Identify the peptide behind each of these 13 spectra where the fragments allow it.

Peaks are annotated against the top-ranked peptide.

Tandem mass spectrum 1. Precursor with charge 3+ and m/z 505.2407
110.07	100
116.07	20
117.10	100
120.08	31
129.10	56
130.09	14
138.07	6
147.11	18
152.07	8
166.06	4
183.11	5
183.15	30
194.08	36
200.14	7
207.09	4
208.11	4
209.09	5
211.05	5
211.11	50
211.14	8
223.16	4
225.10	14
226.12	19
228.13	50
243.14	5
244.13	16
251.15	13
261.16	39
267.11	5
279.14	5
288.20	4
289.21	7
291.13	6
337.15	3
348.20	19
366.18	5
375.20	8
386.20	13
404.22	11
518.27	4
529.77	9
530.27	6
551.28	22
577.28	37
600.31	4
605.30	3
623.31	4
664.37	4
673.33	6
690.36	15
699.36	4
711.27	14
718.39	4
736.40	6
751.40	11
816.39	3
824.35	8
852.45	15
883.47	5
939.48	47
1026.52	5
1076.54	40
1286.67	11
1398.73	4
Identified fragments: imm(H) (110.07), y5 (577.28), y6 (690.36), b6 (711.27), b7 (824.35), y3 (375.20), y6-NH3 (673.33), b2 (267.11)
Potential peptides:
- EHNDTNILAMGE(+14.02)R - 35%
- another sequence or form - 65%

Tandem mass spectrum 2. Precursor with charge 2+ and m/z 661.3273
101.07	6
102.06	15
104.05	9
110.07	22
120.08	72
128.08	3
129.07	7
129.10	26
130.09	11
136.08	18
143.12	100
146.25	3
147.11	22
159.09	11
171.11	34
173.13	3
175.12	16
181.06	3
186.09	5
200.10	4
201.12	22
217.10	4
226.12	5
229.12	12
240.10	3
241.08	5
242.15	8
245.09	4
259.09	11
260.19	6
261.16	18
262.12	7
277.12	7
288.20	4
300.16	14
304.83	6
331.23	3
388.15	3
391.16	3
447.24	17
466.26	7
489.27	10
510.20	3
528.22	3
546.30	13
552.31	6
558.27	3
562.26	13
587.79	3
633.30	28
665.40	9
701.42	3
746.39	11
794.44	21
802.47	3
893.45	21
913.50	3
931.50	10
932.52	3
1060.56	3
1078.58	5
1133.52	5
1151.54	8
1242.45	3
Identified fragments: imm(F) (120.08), imm(H) (110.07), y6 (794.44), imm(Y) (136.08), y1 (175.12), imm(E) (102.06), y7 (931.50), y5 (665.40), b2 (262.12), y7++ (466.26), y4 (552.31), y2 (288.20), b2-NH3 (245.09), b4 (528.22), b3 (391.16), y9++ (587.79), int(NEHE) (510.20)
Potential peptides:
- FNEHELTYLR - 99%

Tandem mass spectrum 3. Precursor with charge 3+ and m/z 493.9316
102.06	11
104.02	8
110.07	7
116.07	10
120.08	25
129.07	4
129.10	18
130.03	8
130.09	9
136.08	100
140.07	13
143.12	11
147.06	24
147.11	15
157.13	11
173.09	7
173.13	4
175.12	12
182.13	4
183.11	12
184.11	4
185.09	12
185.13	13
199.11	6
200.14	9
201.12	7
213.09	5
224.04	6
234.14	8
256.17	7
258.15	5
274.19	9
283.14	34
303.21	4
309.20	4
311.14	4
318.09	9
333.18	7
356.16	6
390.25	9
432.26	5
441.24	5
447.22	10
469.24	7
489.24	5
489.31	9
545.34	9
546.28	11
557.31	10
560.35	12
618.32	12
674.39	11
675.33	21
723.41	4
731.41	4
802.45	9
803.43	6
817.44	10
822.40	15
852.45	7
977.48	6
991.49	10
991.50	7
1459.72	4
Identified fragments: nothing assigned
Potential peptides: unknown

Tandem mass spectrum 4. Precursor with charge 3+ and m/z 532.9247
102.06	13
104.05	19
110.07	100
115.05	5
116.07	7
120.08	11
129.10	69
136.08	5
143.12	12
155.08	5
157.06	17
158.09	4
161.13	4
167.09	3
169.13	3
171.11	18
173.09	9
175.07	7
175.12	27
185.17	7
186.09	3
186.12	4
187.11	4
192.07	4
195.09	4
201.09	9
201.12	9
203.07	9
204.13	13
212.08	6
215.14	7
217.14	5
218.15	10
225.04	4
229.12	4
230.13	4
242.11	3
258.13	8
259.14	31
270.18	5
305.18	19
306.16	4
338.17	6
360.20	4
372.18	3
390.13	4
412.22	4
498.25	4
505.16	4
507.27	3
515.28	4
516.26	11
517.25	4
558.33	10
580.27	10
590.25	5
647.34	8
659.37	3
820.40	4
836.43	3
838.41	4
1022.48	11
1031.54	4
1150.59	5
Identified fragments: y1-H2O (129.10), imm(M) (104.05), imm(E) (102.06), y9 (1022.48), y2 (218.15), y5 (580.27), b2 (203.07), y2-NH3 (201.12), a2 (175.07), y10 (1150.59), b7-H2O++ (372.18), y7 (836.43)
Potential peptides:
- SDIMKGEE[+14.0157]ISC[+71.0371]TAK - 30%
- SDIMKGE[+14.0157]EISC[+71.0371]TAK - 5%
- another sequence or form - 65%

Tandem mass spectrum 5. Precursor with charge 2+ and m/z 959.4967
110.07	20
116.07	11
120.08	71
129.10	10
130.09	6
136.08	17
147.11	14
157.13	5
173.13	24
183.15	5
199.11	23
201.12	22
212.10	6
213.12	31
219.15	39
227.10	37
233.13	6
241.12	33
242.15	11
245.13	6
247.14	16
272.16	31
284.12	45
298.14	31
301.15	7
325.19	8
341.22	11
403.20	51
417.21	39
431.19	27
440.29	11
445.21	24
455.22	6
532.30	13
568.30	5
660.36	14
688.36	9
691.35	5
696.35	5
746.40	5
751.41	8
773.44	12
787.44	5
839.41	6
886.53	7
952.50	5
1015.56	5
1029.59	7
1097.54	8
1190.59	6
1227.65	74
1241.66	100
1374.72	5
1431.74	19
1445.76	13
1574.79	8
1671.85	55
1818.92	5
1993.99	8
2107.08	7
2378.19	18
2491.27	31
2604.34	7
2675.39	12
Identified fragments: y10 (1227.65), imm(F) (120.08), y14 (1671.85), a2 (219.15), int(PE(+14.02)G) (298.14), y2-H2O (272.16), int(FPE(+14.02)G) (445.21), y12 (1431.74), b2 (247.14), y1 (147.11), y5 (660.36), y4 (532.30), y6 (773.44), y1-H2O (129.10), y13 (1574.79), y7 (886.53), int(PDEL) (455.22), y1-NH3 (130.09), y15 (1818.92), y8 (1015.56), y11 (1374.72), int(PDELL) (568.30), int(PDELLQ) (696.35), b6 (691.35)
Potential peptides:
- VFPE(+14.02)GFPDELLQELE(+14.02)K - 85%
- another sequence or form - 15%

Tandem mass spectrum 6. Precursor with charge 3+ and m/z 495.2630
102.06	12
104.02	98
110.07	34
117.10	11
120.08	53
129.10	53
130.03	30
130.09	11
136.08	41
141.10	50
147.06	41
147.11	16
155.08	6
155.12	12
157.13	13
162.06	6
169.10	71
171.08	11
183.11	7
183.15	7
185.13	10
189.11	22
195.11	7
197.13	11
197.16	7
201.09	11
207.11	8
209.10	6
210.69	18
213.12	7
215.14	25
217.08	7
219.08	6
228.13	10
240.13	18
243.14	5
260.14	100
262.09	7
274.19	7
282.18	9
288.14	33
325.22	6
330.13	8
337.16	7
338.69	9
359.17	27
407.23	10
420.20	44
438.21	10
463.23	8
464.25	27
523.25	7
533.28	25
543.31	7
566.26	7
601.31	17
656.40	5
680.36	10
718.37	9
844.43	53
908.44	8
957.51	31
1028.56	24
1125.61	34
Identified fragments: a2 (260.14), y1-H2O (129.10), y8 (844.43), a1 (147.06), imm(Y) (136.08), y11 (1125.61), imm(H) (110.07), b2 (288.14), y9 (957.51), y4 (464.25), b3 (359.17), y10 (1028.56), int(APA) (240.13), y5 (601.31), y1 (147.11), y1-NH3 (130.09), y3 (407.23), int(LAP) (282.18)
Potential peptides:
- C[+71.0371]LAPALGSVHGPYK - 90%

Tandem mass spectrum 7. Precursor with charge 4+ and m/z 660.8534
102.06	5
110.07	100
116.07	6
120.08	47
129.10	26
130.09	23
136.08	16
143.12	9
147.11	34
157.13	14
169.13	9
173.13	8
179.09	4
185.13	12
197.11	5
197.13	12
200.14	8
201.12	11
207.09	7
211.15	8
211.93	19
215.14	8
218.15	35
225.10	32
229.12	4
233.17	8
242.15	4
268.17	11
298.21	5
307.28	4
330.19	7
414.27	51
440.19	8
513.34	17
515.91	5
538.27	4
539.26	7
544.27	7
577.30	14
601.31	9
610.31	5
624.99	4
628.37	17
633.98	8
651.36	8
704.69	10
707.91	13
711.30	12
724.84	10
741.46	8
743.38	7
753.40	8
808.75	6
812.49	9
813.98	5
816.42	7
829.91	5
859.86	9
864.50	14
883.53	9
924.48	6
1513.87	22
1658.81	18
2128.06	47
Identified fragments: nothing assigned
Potential peptides: unknown

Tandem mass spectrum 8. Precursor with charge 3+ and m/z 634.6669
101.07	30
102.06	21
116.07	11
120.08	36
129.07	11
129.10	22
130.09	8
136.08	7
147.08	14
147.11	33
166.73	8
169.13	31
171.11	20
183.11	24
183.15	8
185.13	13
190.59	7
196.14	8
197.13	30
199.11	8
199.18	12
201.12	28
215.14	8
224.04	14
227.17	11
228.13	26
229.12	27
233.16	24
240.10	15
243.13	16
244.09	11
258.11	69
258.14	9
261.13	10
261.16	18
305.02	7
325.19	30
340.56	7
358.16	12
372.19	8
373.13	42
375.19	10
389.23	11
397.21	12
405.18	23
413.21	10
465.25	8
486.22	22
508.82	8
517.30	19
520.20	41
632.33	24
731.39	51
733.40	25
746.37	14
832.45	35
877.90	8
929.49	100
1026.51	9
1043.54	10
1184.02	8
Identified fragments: nothing assigned
Potential peptides: no peptide assigned

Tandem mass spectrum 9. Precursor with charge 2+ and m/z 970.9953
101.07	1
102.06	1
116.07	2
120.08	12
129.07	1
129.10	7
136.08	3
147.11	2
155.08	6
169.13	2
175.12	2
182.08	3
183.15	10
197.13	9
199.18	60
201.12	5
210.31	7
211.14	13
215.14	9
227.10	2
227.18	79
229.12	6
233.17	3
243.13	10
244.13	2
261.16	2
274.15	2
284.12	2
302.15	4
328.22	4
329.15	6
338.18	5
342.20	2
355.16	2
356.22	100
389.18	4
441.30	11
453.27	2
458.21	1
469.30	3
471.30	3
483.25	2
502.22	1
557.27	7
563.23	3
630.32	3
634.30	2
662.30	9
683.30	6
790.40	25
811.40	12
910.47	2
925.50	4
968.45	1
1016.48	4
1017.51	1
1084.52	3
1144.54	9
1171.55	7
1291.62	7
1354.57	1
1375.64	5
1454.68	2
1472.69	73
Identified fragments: b3 (356.22), b2 (227.18), y13 (1472.69), a2 (199.18), int(IP) (211.14), y7 (811.40), imm(F) (120.08), int(IP-CO) (183.15), int(IE) (243.13), int(PGFSC[+71.0371]V) (662.30), int(IE-CO) (215.14), y10 (1171.55), y6 (683.30), y2 (329.15), int(PG) (155.08), y12 (1375.64), int(PGFS) (389.18), int(PGF) (302.15), a3 (328.22), int(PGFSC[+71.0371]) (563.23), imm(Y) (136.08), y1 (182.08), b4 (469.30), y9 (1084.52), y8 (910.47), int(IEIP) (453.27), int(PEG) (284.12), int(PE) (227.10), y13-H2O (1454.68), int(PEGA) (355.16), imm(E) (102.06), int(GA-CO) (101.07), int(GA) (129.07)
Potential peptides:
- LIEIPGFSC[+71.0371]VKPEGAFY - 90%

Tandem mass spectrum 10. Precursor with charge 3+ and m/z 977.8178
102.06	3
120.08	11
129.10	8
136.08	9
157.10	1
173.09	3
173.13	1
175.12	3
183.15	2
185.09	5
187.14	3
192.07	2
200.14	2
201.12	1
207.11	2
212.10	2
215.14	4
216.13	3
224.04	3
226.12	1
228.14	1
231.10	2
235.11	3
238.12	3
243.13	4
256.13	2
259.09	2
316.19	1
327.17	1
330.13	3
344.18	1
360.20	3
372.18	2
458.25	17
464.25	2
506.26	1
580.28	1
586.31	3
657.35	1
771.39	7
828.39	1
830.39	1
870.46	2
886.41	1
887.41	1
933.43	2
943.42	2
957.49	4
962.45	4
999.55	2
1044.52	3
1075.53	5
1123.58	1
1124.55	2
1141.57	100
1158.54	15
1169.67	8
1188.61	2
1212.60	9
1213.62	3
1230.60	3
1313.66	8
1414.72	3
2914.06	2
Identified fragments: y10 (1141.57), y3 (458.25), y11 (1212.60), y12 (1313.66), y6 (771.39), b9 (1075.53), int(PS) (185.09), int(EI-CO) (215.14), int(EI) (243.13), b8 (962.45), y8 (957.49), int(SK) (216.13), y13 (1414.72), int(AT) (173.09), y4 (586.31), imm(E) (102.06), y9 (1044.52), int(EEA) (330.13), y1 (175.12), int(APS-H2O) (238.12), y22++ (1230.60), y10-NH3 (1124.55), int(APS) (256.13), int(TE) (231.10), int(EE) (259.09), y7 (870.46), b10 (1188.61), y5 (657.35), int(PS-CO) (157.10), int(TEI) (344.18), int(QP) (226.12), a2 (173.13), b2 (201.12)
Potential peptides:
- ISKE(+14.02)EMTEILEEATTAPSSVNAQPWR - 35%
- ISKEE(+14.02)MTEILEEATTAPSSVNAQPWR - 25%
- ISKEEMTE(+14.02)ILEEATTAPSSVNAQPWR - 25%
- another sequence or form - 15%

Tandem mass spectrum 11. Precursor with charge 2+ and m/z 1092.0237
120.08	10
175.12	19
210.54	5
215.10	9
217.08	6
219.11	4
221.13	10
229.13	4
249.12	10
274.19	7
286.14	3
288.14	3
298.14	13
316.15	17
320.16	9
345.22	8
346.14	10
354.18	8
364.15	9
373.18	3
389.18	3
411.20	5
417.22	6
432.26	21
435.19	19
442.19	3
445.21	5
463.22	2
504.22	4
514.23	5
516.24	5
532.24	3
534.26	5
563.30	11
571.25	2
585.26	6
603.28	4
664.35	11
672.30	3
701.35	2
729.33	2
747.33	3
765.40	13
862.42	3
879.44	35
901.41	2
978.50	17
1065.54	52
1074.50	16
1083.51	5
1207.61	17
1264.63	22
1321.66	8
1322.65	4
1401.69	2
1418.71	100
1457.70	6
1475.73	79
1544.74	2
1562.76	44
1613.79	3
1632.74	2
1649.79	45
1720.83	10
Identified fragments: nothing assigned
Potential peptides: unidentified

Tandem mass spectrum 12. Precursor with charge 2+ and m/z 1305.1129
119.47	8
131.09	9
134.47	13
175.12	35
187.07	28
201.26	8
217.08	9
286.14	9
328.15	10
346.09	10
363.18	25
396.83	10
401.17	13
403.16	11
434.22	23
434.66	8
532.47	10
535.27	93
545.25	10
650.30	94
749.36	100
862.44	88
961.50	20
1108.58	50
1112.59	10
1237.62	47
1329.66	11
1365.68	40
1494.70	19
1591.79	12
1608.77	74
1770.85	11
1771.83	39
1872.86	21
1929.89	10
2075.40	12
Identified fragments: y7 (749.36), y6 (650.30), y5 (535.27), y8 (862.44), y14 (1608.77), y10 (1108.58), y11 (1237.62), y12 (1365.68), y15 (1771.83), y1 (175.12), b2 (187.07), y3 (363.18), y4 (434.22), y16 (1872.86), y9 (961.50), b4 (401.17), int(DT) (217.08), b3 (286.14)
Potential peptides:
- DAVDTSFTYN(+0.98)QQEFVIVDTAGMR isolated at M+1 - 50%
- DAVDTSFTYNQ(+0.98)QEFVIVDTAGMR isolated at M+1 - 30%
- DAVDTSFTYNQQEFVIVDTAGMR isolated at M+2 - 5%

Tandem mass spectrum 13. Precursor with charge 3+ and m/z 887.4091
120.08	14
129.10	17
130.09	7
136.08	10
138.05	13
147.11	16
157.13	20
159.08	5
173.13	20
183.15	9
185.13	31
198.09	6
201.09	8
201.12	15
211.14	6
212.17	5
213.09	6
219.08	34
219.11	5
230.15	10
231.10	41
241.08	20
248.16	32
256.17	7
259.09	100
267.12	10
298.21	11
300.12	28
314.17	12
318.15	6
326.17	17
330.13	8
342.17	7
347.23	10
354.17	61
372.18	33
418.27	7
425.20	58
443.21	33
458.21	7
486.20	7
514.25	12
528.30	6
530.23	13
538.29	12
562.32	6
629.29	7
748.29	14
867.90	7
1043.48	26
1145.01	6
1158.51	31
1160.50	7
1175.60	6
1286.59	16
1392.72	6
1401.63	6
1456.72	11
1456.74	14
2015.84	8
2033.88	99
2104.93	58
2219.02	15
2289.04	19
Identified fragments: b2 (259.09), y18 (2033.88), b3-H2O (354.17), b4-H2O (425.20), y19 (2104.93), a2 (231.10), b4 (443.21), b3 (372.18), y2 (248.16), int(IA) (185.13), y11 (1158.51), int(PSD) (300.12), y10 (1043.48), b2-H2O (241.08), int(IA-CO) (157.13), y21 (2289.04), y1-H2O (129.10), y1 (147.11), y12 (1286.59), y4-NH3++ (201.12), int(PSDWFD) (748.29), imm(F) (120.08), b5-H2O (538.29), int(EIA) (314.17), int(IAL) (298.21), y2-H2O (230.15), y3 (347.23), imm(Y) (136.08), y4 (418.27), int(ALA) (256.17), y1-NH3 (130.09), y15++ (867.90), int(PSDW) (486.20), y6 (562.32), y13 (1401.63), y21++ (1145.01), int(SA) (159.08)
Potential peptides:
- EEIALAPSDWFDKN[+0.9840]GC[+71.0371]YSGSAVTK - 90%

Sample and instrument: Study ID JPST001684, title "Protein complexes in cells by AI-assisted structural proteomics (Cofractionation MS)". The sample was taken from Bacillus subtilis subsp. subtilis str. 168. The protease used was trypsin. Instrument for these spectra: Q Exactive.